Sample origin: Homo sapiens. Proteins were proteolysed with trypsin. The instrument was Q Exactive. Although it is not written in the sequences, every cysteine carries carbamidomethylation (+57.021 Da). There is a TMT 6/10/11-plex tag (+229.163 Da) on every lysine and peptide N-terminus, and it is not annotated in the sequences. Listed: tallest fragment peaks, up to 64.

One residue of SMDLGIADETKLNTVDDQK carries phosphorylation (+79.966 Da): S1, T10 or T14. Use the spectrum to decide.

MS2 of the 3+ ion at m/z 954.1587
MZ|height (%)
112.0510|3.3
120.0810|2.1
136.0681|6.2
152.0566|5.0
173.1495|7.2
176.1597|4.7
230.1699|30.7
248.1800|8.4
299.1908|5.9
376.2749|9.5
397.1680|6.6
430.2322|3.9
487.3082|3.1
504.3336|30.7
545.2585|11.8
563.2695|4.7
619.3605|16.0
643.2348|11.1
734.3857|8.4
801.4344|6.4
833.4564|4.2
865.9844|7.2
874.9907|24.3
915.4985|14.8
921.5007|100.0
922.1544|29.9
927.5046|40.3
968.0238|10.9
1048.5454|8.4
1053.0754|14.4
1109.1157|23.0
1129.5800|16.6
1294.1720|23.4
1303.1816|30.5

Result: site S1, S(ph)MDLGIADETKLNTVDDQK. Supporting ion data: b3+ at 643.2348, y11++ at 874.9907 and y15++ at 1053.0754. Fit: S1, not T10. On the basis of b3+ at 643.2348, y11++ at 874.9907 and y15++ at 1053.0754, the site that fits is S1, not T14.

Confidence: confident
Labelled peaks: 921.5007 = prec-H3PO4+++, 230.1699 = intact tag, 504.3336 = y2+, 874.9907 = y11++, 619.3605 = y3+, 1053.0754 = y15++, 545.2585 = b3-H3PO4+, 643.2348 = b3+, 968.0238 = y13++, 376.2749 = y1+, 734.3857 = y4+, 1048.5454 = y7+, 865.9844 = y11-H2O++, 397.1680 = b1+, 801.4344 = b11-H3PO4++, 833.4564 = y5+, 430.2322 = b2-H3PO4+, 487.3082 = y2-NH3+